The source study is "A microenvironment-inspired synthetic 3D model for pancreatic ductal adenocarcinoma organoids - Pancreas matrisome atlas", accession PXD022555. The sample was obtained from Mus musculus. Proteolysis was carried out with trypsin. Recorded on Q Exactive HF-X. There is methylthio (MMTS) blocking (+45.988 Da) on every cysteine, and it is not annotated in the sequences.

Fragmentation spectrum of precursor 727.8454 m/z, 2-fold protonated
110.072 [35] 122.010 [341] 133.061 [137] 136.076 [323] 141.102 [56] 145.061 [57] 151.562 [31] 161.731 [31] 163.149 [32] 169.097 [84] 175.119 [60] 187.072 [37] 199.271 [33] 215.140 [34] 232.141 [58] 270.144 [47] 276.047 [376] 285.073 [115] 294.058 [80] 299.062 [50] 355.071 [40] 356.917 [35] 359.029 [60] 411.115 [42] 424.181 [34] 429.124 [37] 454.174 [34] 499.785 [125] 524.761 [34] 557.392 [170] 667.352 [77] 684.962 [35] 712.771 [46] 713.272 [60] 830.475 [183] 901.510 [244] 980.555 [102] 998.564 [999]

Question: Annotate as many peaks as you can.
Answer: 136.08 (Y immonium); 141.10 (int(PA-28)); 145.06 (b2); 169.10 (int(PA)); 175.12 (y1); 232.14 (y2); 270.14 (int(PAT)); 276.05 (b3-18); 294.06 (b3); 499.79 (y10(2+)); 830.48 (y8); 901.51 (y9); 980.56 (y10-18); 998.56 (y10)

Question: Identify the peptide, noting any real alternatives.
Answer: GSCYPATGDLLVGR
Certainty: 99%

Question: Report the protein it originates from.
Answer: Laminin subunit beta-2 (Lamb2, Q61292), residues 48 to 61.